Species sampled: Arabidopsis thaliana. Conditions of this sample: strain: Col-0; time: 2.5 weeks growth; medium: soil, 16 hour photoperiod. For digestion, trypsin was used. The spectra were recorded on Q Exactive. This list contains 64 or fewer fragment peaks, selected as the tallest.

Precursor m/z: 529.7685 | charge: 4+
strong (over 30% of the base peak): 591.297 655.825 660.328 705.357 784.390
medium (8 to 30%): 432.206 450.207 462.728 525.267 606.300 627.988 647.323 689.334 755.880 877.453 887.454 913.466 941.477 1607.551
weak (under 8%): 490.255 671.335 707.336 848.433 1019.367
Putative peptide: HPGASVGTVEKEYRDEVSR (0.99)
Modified residues: none | Formula: C89H142N28O32 | Share of listed intensity explained: 86% | Bonds covered: 11 of 18 | Measured neutral mass: 2115.045 Da | Order not shown by the fragments: G3-A4, K11-E12, Y13-D15, E16-R19
Identified fragments:
- y4, 490.26
- y7++, 462.73
- y9++, 591.30
- y10++, 655.83
- y11++, 705.36
- y12++, 755.88
- y13++, 784.39
- y15++, 877.45
- y17++, 941.48
- y17+++, 627.99
- y18+++, 660.33
- b5, 450.21
- b7, 606.30
- b8, 707.34
- b5-H2O, 432.21
- b8-H2O, 689.33
- precursor-H2O++++, 525.27